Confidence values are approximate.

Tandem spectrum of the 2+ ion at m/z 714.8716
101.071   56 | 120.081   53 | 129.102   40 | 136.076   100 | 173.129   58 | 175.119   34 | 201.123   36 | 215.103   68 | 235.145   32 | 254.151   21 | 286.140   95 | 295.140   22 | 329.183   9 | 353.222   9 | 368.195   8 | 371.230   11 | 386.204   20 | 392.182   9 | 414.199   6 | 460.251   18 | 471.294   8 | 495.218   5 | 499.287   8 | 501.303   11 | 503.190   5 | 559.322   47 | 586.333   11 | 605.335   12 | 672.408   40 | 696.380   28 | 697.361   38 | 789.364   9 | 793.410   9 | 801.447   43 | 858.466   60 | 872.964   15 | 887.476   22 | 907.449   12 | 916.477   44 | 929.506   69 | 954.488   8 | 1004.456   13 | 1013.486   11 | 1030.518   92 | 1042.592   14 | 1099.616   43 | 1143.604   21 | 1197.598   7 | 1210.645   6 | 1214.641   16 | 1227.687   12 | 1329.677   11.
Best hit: VDALNDEINFLR(+10)
Assignment confidence: 99%
Calculated mass: 1427.7284 Da
Intensity explained: 38%
Bonds covered: 8 of 11
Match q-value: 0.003
Neutral mass: 1427.729 Da
Order taken from the database: N9-R12
Marked peaks:
b3 286.140
y8 1030.518
b2 215.103
imm(F) 120.081
y4 559.322
y7 916.477
y6 801.447
y5 672.408
y9 1143.604
y10 1214.641
y11 1329.677
y8-NH3 1013.486
internal DALN 414.199

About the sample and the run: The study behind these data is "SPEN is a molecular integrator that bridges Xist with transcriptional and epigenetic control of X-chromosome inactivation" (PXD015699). The sample is from Mus musculus. Sample conditions: material: nuclear extract; extract: GFP-trap immunoprecipitate. The sample was digested using trypsin. Instrument and fragmentation method: Q Exactive HF-X, HCD.